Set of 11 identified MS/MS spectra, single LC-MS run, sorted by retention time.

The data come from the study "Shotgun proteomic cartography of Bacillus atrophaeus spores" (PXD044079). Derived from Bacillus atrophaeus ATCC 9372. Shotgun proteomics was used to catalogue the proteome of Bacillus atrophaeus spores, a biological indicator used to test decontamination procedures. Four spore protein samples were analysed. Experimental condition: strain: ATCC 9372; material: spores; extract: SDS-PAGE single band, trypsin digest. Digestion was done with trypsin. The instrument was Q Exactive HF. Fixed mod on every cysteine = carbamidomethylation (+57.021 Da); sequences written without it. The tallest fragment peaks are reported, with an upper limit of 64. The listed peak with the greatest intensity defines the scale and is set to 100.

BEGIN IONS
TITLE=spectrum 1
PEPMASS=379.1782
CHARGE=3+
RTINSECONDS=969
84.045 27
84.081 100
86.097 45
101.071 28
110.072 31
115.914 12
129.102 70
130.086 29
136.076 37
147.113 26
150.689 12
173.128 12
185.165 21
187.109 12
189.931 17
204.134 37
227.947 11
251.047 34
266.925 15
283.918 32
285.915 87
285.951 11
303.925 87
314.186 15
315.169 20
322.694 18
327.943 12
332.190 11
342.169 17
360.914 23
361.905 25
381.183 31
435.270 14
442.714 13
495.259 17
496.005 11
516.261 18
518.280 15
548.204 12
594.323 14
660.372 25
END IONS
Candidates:
  M(ox)NIHEYQGK: 99%
Mods: oxidation on M1
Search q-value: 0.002
Precursor neutral mass: 1134.513 Da
Peak labels: 84.045 E-H2O immonium, 84.081 K-NH3 immonium, 86.097 L/I immonium, 101.071 Q immonium, 110.072 H immonium, 129.102 y1-H2O, 130.086 y1-NH3, 136.076 Y immonium, 147.113 y1, 187.109 y2-NH3, 204.134 y2, 315.169 y3-NH3, 332.190 y3, 381.183 y6 2+, 495.259 y4

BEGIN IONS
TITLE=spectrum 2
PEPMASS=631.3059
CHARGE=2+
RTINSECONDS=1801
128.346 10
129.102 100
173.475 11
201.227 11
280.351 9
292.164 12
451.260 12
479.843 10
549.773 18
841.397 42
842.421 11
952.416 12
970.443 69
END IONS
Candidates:
  YKETSSDYIR: 90%
Mods: none
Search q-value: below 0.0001
Precursor neutral mass: 1260.597 Da
Peak labels: 292.164 b2, 451.260 y3, 549.773 y9 2+, 841.397 y7, 970.443 y8

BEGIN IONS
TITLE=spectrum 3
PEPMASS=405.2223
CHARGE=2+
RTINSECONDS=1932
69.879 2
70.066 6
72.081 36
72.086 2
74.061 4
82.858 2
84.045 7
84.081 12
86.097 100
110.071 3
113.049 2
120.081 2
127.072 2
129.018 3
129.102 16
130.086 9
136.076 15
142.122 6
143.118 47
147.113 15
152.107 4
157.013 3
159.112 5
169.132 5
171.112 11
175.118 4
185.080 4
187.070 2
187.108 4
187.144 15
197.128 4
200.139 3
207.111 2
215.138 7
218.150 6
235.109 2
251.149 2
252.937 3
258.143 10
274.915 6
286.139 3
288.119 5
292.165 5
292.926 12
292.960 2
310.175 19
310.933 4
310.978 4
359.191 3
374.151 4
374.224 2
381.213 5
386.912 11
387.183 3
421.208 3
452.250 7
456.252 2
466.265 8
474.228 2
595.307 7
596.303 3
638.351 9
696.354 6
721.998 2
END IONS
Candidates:
  LTEGVYK: 98%
Mods: none
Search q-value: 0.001
Precursor neutral mass: 808.430 Da
Peak labels: 72.081 V immonium, 74.061 T immonium, 84.045 E-H2O immonium, 84.081 K-NH3 immonium, 86.097 L/I immonium, 129.102 y1-H2O, 130.086 y1-NH3, 136.076 Y immonium, 147.113 y1, 187.070 internal EG, 187.144 a2, 197.128 b2-H2O, 215.138 b2, 286.139 internal EGV, 288.119 internal TEG, 292.165 y2-H2O, 310.175 y2, 387.183 internal TEGV, 466.265 y4, 595.307 y5, 696.354 y6
Apparently also in the isolation window: AVSVAYAK [z=2] - 171.112 b2, 218.150 y2, 258.143 b3, 381.213 y3, 452.250 y4, 638.351 y6

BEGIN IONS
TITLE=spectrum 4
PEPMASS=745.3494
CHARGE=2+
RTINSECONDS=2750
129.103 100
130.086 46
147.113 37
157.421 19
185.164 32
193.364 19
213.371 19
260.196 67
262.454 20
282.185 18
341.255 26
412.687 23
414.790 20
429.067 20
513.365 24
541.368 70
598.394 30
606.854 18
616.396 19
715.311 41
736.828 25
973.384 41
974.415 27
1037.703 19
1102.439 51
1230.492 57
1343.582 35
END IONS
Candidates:
  RQEWDEEEQLK: 99%
Mods: none
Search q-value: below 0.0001
Precursor neutral mass: 1488.684 Da
Peak labels: 129.103 y1-H2O, 130.086 y1-NH3, 147.113 y1, 260.196 y2, 715.311 b5, 736.828 p-NH3 2+, 973.384 b7, 1102.439 b8, 1230.492 b9, 1343.582 b10

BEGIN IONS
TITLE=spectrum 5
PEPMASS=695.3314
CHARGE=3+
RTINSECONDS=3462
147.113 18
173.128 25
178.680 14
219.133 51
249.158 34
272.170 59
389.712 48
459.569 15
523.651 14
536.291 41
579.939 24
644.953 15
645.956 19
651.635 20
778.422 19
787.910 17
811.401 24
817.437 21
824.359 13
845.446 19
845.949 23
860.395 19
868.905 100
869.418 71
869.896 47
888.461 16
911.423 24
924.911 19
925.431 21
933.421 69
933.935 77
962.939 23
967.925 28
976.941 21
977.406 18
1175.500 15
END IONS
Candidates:
  ERLHLEMNANRQEDESI: 90%
Mods: none
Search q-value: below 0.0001
Precursor neutral mass: 2082.972 Da
Peak labels: 219.133 y2, 389.712 b6 2+, 536.291 b4, 778.422 b6, 860.395 b14-NH3 2+, 868.905 b14 2+, 924.911 b15-NH3 2+, 933.421 b15 2+, 976.941 b16 2+

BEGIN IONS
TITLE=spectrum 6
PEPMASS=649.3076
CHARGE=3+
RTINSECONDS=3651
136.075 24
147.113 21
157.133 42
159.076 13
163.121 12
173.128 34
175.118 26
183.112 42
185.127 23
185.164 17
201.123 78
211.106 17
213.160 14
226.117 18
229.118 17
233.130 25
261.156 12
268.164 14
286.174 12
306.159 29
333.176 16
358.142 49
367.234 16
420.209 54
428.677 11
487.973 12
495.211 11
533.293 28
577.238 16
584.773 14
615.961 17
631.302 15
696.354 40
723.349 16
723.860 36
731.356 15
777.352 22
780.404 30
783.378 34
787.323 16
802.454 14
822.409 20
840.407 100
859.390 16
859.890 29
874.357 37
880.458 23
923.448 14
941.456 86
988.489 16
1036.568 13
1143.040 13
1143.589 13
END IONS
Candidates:
  EVM(ox)ADKDSLTGSYLSGEK: 99%
Mods: oxidation on M3
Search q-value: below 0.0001
Precursor neutral mass: 1944.901 Da
Peak labels: 136.075 Y immonium, 147.113 y1, 159.076 internal TG, 201.123 a2, 211.106 b2-H2O, 229.118 b2, 333.176 y3, 358.142 b3-H2O, 420.209 y4, 533.293 y5, 696.354 y6, 787.323 b7-H2O, 840.407 y8, 874.357 b8-H2O, 923.448 y9-H2O, 941.456 y9

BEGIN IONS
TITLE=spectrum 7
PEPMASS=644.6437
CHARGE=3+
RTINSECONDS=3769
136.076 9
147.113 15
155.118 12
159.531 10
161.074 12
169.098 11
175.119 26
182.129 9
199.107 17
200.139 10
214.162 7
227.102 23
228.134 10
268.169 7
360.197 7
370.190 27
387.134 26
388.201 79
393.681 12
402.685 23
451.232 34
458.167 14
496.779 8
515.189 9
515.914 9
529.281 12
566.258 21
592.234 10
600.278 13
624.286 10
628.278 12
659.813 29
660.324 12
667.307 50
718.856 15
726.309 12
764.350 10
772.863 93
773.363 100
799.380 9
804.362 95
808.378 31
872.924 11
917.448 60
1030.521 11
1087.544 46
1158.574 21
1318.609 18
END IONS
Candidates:
  GMKAPECAGIIHTDFER: 99%
Mods: only the fixed ones
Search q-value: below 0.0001
Precursor neutral mass: 1930.909 Da
Peak labels: 161.074 a2, 169.098 internal AP, 175.119 y1, 199.107 internal PE-CO, 200.139 internal KA, 227.102 internal PE, 370.190 b4-H2O, 387.134 internal PEC, 388.201 b4, 393.681 y6-H2O 2+, 402.685 y6 2+, 451.232 y3, 458.167 internal APEC, 515.189 internal PECAG, 566.258 y4, 628.278 internal PECAGI, 659.813 y11 2+, 667.307 y5, 764.350 y13-NH3 2+, 772.863 y13 2+, 773.363 y13 2+ iso1, 799.380 y14-H2O 2+, 804.362 y6, 808.378 y14 2+, 917.448 y7, 1030.521 y8, 1087.544 y9, 1158.574 y10, 1318.609 y11

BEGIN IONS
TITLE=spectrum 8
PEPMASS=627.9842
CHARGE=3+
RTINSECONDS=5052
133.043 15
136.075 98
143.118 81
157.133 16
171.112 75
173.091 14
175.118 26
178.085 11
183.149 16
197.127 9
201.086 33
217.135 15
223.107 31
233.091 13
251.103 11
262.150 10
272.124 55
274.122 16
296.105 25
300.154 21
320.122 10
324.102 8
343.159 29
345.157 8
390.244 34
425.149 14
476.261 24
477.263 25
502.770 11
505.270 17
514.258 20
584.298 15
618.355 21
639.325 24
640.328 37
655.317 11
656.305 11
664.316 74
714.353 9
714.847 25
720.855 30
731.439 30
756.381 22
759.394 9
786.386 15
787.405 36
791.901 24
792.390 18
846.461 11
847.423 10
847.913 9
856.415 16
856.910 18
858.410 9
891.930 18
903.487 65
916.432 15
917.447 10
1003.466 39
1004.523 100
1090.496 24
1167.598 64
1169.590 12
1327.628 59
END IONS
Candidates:
  VAEAAICYTGDILDKSR: 99%
Mods: only the fixed ones
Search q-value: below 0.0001
Precursor neutral mass: 1880.931 Da
Peak labels: 133.043 C(cam) immonium, 136.075 Y immonium, 143.118 a2, 171.112 b2, 173.091 internal AE-CO, 175.118 y1, 201.086 internal AE, 262.150 y2, 272.124 internal AEA, 274.122 internal IC, 296.105 internal CY-CO, 300.154 b3, 324.102 internal CY, 343.159 internal AEAA, 345.157 internal AIC, 390.244 y3, 425.149 internal CYT, 502.770 y9 2+, 505.270 y4, 584.298 y10 2+, 618.355 y5, 655.317 y11-H2O 2+, 664.316 y11 2+, 720.855 y12 2+, 731.439 y6, 756.381 y13 2+, 791.901 y14 2+, 846.461 y7, 847.913 y15-NH3 2+, 856.415 y15 2+, 856.910 y15 2+ iso1, 891.930 y16 2+, 903.487 y8, 1004.523 y9, 1167.598 y10, 1327.628 y11

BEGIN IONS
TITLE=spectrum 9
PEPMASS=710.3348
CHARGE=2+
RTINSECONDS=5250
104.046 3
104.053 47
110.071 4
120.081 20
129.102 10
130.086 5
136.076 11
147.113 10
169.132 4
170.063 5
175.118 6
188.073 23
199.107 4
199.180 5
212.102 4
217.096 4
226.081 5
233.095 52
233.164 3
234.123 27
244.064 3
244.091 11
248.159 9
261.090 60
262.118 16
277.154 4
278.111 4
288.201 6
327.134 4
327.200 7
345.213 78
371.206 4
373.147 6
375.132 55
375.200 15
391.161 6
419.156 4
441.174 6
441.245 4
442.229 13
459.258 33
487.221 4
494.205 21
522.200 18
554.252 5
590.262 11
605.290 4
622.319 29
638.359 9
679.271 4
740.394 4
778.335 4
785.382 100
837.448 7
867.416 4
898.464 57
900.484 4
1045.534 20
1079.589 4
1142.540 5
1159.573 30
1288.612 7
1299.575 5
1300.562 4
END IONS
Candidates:
  MENFIYYNPTK: 99%
Mods: none
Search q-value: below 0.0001
Precursor neutral mass: 1418.655 Da
Peak labels: 104.053 M immonium, 120.081 F immonium, 129.102 y1-H2O, 130.086 y1-NH3, 136.076 Y immonium, 147.113 y1, 199.107 internal PT, 212.102 internal NP, 226.081 internal EN-H2O, 233.095 a2, 234.123 internal NF-CO, 244.091 internal EN, 248.159 y2, 261.090 b2, 262.118 internal NF, 277.154 internal IY, 278.111 internal YN, 327.134 internal YY, 327.200 y3-H2O, 345.213 y3, 373.147 internal ENF-H2O, 375.132 b3, 375.200 internal NFI, 391.161 internal ENF, 441.174 internal YYN, 441.245 y4-H2O, 442.229 y4-NH3, 459.258 y4, 494.205 a4, 522.200 b4, 605.290 y5-NH3, 622.319 y5, 785.382 y6, 898.464 y7, 1045.534 y8, 1142.540 y9-NH3, 1159.573 y9, 1288.612 y10

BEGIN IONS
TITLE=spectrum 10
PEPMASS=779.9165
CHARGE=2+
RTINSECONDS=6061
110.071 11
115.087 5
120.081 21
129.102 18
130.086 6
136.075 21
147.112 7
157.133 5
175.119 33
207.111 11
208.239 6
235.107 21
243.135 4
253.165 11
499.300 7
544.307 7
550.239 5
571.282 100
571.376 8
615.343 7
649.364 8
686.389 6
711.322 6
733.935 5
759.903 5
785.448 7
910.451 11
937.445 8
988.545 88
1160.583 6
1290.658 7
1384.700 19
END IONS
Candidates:
  IREGDPLEIFVDR: 90%
Mods: none
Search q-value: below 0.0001
Precursor neutral mass: 1557.818 Da
Peak labels: 120.081 F immonium, 175.119 y1, 243.135 internal LE, 253.165 b2-NH3, 571.282 b5, 649.364 y5, 910.451 b8, 988.545 y8, 1160.583 y10, 1384.700 b12

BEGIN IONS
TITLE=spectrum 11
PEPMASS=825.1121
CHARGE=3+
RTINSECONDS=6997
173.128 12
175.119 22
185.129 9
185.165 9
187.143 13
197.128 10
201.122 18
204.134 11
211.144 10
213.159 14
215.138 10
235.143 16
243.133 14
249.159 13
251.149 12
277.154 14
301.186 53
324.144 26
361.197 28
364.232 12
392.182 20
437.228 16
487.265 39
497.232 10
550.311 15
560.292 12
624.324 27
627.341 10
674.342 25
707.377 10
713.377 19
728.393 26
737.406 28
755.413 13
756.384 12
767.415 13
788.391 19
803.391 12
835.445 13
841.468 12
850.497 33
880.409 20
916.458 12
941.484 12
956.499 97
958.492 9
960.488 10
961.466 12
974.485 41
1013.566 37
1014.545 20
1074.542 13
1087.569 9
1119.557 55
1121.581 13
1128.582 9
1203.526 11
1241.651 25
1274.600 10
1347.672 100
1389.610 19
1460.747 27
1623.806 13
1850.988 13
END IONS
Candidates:
  SLERLELDYLDLYLIHWPGK: 99%
Mods: none
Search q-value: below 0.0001
Precursor neutral mass: 2472.314 Da
Peak labels: 173.128 a2, 201.122 b2, 204.134 y2, 215.138 internal LE-CO, 243.133 internal LE, 249.159 internal YL-CO, 251.149 internal IH, 277.154 internal YL, 301.186 y3, 324.144 internal HW, 364.232 internal LIH, 392.182 internal LDY, 437.228 internal IHW, 487.265 y4, 550.311 internal LIHW, 560.292 b9 2+, 624.324 y5, 674.342 b11 2+, 728.393 b6, 737.406 y6, 841.468 b7, 850.497 y7, 956.499 b8, 1013.566 y8, 1119.557 b9, 1128.582 y18-NH3 2+, 1241.651 y10, 1347.672 b11, 1460.747 b12, 1623.806 b13